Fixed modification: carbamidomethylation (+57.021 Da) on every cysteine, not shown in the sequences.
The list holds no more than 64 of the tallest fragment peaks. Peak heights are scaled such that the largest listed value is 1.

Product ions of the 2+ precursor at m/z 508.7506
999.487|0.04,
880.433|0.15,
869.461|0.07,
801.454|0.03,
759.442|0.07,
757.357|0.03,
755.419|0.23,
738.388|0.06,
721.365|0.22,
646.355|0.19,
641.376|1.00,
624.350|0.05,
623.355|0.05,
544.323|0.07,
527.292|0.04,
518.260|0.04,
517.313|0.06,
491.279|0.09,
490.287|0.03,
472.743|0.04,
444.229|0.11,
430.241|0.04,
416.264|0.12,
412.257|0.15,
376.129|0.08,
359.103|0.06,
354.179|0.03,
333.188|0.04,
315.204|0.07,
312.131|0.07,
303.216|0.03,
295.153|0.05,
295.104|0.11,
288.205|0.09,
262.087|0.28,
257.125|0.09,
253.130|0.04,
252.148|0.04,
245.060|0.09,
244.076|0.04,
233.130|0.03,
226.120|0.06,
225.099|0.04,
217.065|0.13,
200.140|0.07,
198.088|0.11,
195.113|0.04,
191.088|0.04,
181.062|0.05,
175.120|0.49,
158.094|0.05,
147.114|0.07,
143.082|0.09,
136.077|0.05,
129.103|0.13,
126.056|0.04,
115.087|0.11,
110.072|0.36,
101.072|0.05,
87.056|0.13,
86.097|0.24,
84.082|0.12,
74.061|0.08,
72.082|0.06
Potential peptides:
1) M[+15.9949]NNPQQLR: 0.99
Mods: oxidation on M1
Elemental formula: C40H69N15O14S
Monoisotopic mass: 1015.4869 Da
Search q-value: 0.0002
Source protein: Glycine cleavage system H protein (gcvH1, A0ABY3YYD9)
Protein positions: 1-8
Neutral mass: 1015.487 Da
Peak assignments: 86.097 is immonium L/I, 87.056 is immonium N, 101.072 is immonium Q, 158.094 is y1-NH3, 175.120 is y1, 198.088 is b2-CH4SO, 226.120 is internal-PQ, 244.076 is b2-H2O, 245.060 is b2-NH3, 257.125 is internal-QQ, 262.087 is b2, 288.205 is y2, 312.131 is b3-CH4SO, 354.179 is internal-PQQ, 359.103 is b3-NH3, 376.129 is b3, 416.264 is y3, 527.292 is y4-NH3, 544.323 is y4, 624.350 is y5-NH3, 641.376 is y5, 738.388 is y6-NH3, 755.419 is y6, 869.461 is y7

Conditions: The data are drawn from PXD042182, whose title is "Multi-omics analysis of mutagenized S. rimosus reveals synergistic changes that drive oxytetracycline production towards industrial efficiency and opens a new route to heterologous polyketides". The specimen is from Streptomyces rimosus subsp. rimosus. Conditions of this sample: material: cells. Protein digestion was performed with trypsin. MS used: Q Exactive HF. The software merged each recognised isotope cluster into one peak at charge 1.